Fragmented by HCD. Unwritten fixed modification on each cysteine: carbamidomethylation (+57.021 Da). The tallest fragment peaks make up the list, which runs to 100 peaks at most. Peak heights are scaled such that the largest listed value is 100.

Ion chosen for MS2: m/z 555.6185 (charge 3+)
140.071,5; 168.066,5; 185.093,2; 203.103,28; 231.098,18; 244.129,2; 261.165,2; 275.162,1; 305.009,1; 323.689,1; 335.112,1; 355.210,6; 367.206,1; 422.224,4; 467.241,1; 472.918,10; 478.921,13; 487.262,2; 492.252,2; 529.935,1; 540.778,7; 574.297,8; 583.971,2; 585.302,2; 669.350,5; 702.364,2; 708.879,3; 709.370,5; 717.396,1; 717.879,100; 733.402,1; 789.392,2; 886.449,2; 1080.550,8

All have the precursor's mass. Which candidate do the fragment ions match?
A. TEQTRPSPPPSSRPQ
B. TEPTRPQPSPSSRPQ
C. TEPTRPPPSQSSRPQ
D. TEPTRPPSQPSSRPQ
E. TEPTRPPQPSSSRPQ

Answer: C
Matching b and y ions: 5 for A, 10 for B, 13 for C, 11 for D and 11 for E.

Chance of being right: 99%
Marked peaks: 244.129: y2 | 487.262: y4 | 574.297: y5 | 702.364: y6 | 789.392: y7 | 886.449: y8 | 492.252: y9²⁺ | 1080.550: y10 | 540.778: y10²⁺ | 669.350: y12²⁺ | 717.879: y13²⁺ | 478.921: y13³⁺ | 231.098: b2 | 585.302: b5 | 708.879: y13-H2O²⁺ | 709.370: y13-NH3²⁺ | 203.103: a2 | 185.093: internal-PS | 355.210: internal-PTR